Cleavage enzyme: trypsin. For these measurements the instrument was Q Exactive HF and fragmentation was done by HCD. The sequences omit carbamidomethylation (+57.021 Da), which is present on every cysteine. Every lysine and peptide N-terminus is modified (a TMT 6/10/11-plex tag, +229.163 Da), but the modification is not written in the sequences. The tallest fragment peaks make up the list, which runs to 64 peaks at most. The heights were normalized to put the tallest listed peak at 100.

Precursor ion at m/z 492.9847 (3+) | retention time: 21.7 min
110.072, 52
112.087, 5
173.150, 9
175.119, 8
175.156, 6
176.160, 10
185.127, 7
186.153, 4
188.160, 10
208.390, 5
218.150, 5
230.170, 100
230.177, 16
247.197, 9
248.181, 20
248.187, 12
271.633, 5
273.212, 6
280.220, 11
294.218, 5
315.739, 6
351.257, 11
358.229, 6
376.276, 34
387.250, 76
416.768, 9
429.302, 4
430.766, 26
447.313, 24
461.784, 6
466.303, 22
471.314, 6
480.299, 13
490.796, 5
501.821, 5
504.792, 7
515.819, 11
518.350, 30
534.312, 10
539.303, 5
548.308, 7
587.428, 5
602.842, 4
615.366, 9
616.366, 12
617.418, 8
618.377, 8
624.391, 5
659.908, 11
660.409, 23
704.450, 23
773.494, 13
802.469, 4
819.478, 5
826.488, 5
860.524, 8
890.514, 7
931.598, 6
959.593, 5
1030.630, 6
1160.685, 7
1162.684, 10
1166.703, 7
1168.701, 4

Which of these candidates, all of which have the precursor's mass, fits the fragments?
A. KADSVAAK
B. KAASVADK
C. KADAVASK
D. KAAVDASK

KADSVAAK (A). Count of matched b and y ions: 17 for A, 5 for B, 8 for C and 5 for D.

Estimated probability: 99%
Identified fragments: 230.170: whole tag; 294.218: b1(2+); 376.276: y1; 387.250: b3(2+); 429.302: y2-H2O; 430.766: b4(2+); 447.313: y2; 480.299: b5(2+); 515.819: b6(2+); 518.350: y3; 587.428: b1; 617.418: y4; 704.450: y5; 773.494: b3; 819.478: y6; 860.524: b4; 890.514: y7; 931.598: a5; 959.593: b5; 1030.630: b6